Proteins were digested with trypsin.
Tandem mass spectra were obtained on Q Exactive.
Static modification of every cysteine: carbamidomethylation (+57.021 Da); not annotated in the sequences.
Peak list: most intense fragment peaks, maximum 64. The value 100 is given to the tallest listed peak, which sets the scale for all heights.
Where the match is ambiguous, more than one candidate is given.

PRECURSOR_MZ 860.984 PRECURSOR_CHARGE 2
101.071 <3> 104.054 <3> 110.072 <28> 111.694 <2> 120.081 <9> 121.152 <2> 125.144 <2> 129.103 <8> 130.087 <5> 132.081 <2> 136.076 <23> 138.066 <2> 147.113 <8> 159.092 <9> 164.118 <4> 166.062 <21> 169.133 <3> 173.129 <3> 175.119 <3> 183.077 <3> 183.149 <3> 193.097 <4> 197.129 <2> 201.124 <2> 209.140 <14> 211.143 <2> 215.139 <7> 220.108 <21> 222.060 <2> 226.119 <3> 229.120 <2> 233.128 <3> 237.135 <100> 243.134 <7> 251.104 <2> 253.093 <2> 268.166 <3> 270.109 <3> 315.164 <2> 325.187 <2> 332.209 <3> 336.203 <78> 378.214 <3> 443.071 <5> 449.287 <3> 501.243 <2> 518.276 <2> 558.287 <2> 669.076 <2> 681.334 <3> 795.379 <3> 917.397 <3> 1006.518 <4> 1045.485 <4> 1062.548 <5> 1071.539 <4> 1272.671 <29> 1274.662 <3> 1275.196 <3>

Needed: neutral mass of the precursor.
With 1.00728 as the proton mass, (m/z − 1.00728) × 2 = 1719.953 Da.

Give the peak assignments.
y1 147.113, y4 518.276, y5 681.334, y6 795.379, y11 1272.671, b2 237.135, b3 336.203, b4 449.287, y1-H2O 129.103, y1-NH3 130.087, y4-NH3 501.243, a2 209.140, internal-LP-CO 183.149, internal-LP 211.143, internal-PLG 268.166, internal-PLN 325.187, Imm-Q 101.071, Imm-H 110.072, Imm-Y 136.076, Imm-W 159.092

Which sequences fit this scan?
VHVLPLGPLNYQGWK
Conf.: confident, 99%